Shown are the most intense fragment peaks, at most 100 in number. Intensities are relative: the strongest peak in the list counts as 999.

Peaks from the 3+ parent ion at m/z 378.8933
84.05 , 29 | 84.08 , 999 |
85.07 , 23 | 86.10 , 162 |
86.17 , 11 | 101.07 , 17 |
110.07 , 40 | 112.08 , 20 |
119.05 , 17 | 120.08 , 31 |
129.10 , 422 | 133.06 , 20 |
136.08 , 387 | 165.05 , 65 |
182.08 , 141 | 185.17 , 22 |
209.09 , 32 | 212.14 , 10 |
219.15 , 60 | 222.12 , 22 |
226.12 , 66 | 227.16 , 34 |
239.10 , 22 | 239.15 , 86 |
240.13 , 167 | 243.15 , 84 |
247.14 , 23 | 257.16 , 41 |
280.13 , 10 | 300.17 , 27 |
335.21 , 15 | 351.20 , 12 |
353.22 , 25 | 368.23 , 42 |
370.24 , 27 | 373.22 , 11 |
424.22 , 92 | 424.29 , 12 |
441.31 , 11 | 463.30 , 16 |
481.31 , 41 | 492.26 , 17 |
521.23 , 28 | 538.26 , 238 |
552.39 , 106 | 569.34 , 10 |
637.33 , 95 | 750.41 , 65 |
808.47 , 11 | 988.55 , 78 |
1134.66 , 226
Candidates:
- KQKLVNKGGY (0.99)
Modifications: none
Formula: C51H87N15O14
Share of listed intensity explained: 72%
Bond coverage: 7 of 9
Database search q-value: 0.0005
Species: Homo sapiens
Order not fixed by the main ion series: K1-Q2, K7-G8
Peak labels: 182.08 [y1]; 239.10 [y2]; 424.22 [y4]; 538.26 [y5]; 637.33 [y6]; 750.41 [y7]; 257.16 [b2]; 521.23 [y5-NH3]; 239.15 [b2-H2O]; 240.13 [b2-NH3]; 120.08 [b2-H2O^2+]; 368.23 [b3-NH3]; 481.31 [b4-NH3]; 373.22 [prec-NH3^3+]; 1134.66 [prec]; 243.15 [int(KGG)]; 300.17 [int(NKG)]; 370.24 [int(QKL)]; 84.05 [imm Q-NH3]; 84.08 [imm K-NH3]; 86.10 [imm L/I]; 101.07 [imm Q]; 136.08 [imm Y]

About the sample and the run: The biological material was derived from Homo sapiens. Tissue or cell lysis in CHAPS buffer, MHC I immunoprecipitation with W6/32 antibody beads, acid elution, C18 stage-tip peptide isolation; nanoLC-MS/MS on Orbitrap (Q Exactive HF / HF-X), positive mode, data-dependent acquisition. No protease step here; the peptides were measured undigested.